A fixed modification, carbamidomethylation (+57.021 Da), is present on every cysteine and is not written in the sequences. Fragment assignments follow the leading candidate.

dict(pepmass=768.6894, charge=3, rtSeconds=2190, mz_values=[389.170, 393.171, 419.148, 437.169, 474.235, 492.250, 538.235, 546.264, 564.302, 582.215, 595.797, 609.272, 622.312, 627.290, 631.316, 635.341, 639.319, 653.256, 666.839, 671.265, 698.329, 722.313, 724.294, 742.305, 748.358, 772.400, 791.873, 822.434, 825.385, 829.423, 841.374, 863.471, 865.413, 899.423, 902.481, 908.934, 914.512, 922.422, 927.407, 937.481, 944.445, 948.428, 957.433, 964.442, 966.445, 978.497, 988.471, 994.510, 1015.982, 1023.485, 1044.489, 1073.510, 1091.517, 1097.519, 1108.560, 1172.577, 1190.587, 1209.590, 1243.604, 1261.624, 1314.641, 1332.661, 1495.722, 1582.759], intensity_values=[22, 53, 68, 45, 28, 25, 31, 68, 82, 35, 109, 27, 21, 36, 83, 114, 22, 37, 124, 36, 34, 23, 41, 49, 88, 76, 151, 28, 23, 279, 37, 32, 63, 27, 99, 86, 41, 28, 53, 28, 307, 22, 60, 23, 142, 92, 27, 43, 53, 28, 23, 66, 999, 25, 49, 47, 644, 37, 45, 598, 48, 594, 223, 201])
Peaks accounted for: 437.169: DSFS internal, 546.264: y11²⁺, 564.302: y6, 595.797: y12²⁺, 622.312: y13-H2O²⁺, 631.316: y13²⁺, 635.341: y7, 666.839: y14²⁺, 748.358: y15²⁺, 772.400: y8, 829.423: y9, 865.413: y17²⁺, 908.934: y18²⁺, 944.445: y10, 957.433: y19-H2O²⁺, 966.445: y19²⁺, 1015.982: y20²⁺, 1073.510: y11-H2O, 1091.517: y11, 1172.577: y12-H2O, 1190.587: y12, 1243.604: y13-H2O, 1261.624: y13, 1314.641: y14-H2O, 1332.661: y14, 1495.722: y15, 1582.759: y16
Proposed peptide: SDAVDSFSYAAVFDGHAGSSSVK [firm, 99%]
Modified residues: none; Calculated monoisotopic mass: 2303.0342 Da; Bond coverage: 15 of 22; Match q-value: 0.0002; Neutral mass: 2303.046 Da; Order not fixed by the main ion series: S1-A3, G18-K23

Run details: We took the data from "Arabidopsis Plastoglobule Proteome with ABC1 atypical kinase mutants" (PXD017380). The sample was prepared from Arabidopsis thaliana. Experimental condition: strain: Col-0; time: 2.5 weeks growth; medium: soil, 16 hour photoperiod. Proteolysis was carried out with trypsin. MS instrument: Q Exactive.